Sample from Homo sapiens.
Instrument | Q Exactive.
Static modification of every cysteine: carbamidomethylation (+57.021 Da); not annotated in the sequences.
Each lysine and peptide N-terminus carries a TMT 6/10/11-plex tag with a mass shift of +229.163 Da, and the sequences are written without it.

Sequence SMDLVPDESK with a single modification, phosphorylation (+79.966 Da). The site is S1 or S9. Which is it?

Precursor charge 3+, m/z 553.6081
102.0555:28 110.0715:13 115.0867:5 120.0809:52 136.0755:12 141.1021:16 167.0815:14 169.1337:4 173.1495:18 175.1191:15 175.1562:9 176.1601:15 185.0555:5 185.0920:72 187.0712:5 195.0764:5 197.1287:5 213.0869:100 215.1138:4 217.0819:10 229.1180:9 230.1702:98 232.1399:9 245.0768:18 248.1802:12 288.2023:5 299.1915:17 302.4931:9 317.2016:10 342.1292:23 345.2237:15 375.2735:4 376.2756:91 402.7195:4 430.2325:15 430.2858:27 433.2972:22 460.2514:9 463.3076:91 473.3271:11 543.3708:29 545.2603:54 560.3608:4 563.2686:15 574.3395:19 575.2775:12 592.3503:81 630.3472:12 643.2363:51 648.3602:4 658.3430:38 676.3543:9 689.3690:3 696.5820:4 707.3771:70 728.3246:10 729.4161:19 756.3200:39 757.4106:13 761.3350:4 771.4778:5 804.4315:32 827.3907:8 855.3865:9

The position is S1, as in S[Phospho]MDLVPDESK. On the basis of y2 at 463.3076, y3 at 592.3503 and y4 at 707.3771, the site that fits is S1, not S9.

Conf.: confident
Fragment assignments: 102.0555 [immonium E], 169.1337 [int. VP-CO], 185.0920 [int. PD-CO], 197.1287 [int. VP], 213.0869 [int. PD], 217.0819 [int. ES], 229.1180 [int. DL], 230.1702 [cleaved tag], 245.0768 [int. DE], 342.1292 [int. PDE], 376.2756 [y1], 402.7195 [y5²⁺], 430.2325 [b2-H3PO4], 463.3076 [y2], 545.2603 [b3-H3PO4], 574.3395 [y3-H2O], 592.3503 [y3], 643.2363 [b3], 658.3430 [b4-H3PO4], 689.3690 [y4-H2O], 707.3771 [y4], 728.3246 [a4], 756.3200 [b4], 757.4106 [b5-H3PO4], 804.4315 [y5], 827.3907 [a5], 855.3865 [b5]